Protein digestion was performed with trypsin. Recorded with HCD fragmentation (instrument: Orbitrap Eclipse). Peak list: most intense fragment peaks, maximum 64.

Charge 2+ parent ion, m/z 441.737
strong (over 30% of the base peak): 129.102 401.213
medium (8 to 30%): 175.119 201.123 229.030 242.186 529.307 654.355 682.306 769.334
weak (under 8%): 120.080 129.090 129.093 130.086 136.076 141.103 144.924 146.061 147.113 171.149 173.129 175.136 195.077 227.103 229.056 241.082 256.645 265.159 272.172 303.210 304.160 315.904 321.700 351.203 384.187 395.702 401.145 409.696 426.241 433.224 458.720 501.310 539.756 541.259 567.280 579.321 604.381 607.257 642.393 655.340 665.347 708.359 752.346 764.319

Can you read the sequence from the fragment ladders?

Neutral precursor mass: 881.459 Da, from m/z 441.737 at charge 2+.

y-ion ladder, read starting at the C-terminus, from H2O plus a proton (19.018):
y1 175.119: +156.101 = R
y2 304.160: +129.041 = E
y3 401.213: +97.053 = P
y4 529.307: +128.094 = K
y5 642.393: +113.086 = L/I
Remaining mass between the last y ion and MH+: 240.07 = a gap, not read here

Start at 1.007 (a proton) and follow the b series from the N-terminus:
b(n) 241.082: +240.075 = a gap, not read here
b(n) 579.321: +338.239 = a gap, not read here
b(n) 708.359: +129.038 = E
Between the last b ion and the whole peptide (MH+ - H2O): 156.10 = R

Sequence with mass gaps: <gap 240.075>LKPER. I and L are not distinguished.

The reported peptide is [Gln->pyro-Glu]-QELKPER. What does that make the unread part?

[Gln->pyro-Glu]-QE weighs 240.075, for the gap of 240.075.
The whole peptide comes to 881.461 Da, against 881.459 measured.

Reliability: almost certain
Peak identities:
| m/z | ion |
|---|---|
| 175.119 | y1 |
| 304.160 | y2 |
| 401.213 | y3 |
| 529.307 | y4 |
| 265.159 | y4^2+ |
| 642.393 | y5 |
| 321.700 | y5^2+ |
| 241.082 | b2 |
| 579.321 | b5 |
| 708.359 | b6 |
| 384.187 | y3-NH3 |
| 256.645 | y4-NH3^2+ |
| 433.224 | prec-NH3^2+ |
Likely interfering peptide: ISDSEGFK (2+, m/z 441.71): y1 147.113, b2 201.123, y3 351.203, y5 567.280, y6 682.306, y7 769.334